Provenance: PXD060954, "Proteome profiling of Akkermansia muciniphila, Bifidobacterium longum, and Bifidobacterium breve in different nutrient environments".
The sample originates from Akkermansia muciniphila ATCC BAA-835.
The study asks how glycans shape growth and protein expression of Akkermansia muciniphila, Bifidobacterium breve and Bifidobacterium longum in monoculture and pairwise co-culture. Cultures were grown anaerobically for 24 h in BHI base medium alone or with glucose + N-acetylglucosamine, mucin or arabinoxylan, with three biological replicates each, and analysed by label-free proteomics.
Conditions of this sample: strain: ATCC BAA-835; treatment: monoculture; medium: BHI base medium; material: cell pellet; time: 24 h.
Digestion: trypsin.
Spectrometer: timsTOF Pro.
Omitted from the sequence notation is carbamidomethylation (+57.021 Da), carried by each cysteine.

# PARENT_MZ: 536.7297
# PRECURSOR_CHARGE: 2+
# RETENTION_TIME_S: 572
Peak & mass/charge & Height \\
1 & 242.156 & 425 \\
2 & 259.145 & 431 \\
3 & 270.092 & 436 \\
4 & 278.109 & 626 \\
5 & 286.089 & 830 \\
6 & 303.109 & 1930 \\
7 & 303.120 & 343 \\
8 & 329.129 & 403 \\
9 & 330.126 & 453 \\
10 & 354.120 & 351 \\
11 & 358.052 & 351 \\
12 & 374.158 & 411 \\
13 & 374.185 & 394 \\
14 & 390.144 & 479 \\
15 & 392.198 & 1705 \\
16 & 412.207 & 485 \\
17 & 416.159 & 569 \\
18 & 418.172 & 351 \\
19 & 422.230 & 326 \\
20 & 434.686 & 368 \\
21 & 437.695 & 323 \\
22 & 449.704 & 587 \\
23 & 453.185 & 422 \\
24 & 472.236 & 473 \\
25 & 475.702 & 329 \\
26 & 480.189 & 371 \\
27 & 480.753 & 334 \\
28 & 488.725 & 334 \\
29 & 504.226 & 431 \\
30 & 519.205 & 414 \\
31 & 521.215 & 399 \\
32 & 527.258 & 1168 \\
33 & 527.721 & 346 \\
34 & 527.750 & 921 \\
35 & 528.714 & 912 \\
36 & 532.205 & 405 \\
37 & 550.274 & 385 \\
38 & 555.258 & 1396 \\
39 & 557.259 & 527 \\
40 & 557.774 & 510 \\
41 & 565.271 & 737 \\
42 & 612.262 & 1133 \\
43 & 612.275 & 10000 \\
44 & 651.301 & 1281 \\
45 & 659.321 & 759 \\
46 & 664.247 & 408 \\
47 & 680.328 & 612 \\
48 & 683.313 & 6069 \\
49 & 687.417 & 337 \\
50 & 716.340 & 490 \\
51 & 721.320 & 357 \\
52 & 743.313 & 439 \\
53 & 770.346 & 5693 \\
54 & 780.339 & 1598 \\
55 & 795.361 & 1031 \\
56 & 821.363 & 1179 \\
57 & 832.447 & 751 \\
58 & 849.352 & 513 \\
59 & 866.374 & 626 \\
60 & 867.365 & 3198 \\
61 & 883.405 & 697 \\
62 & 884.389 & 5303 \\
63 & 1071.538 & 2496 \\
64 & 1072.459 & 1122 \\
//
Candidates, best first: {"GMNSAGYGMGK": "99%"}
Chemical formula: C43H69N13O15S2; Calculated monoisotopic mass: 1071.4478 Da; Intensity explained: 55%; Backbone bonds with an ion: 6 of 10; Protein match: Peptidase M16 domain protein (Amuc_0576, B2UPD6); Protein positions: 1320-1330; Neutral mass: 1071.445 Da; Residues whose order the peaks leave open: G1-M2, G8-K11
Peak assignments: 612.275 [y6+], 683.313 [y7+], 770.346 [y8+], 884.389 [y9+], 867.365 [y9-NH3+], 303.109 [b3+], 392.198 [y4+], 555.258 [y5+], 286.089 [b3-NH3+], 866.374 [y9-H2O+], 390.144 [b4+], 664.247 [b7-NH3+], 374.185 [y4-H2O+], 527.721 [prec-H2O++]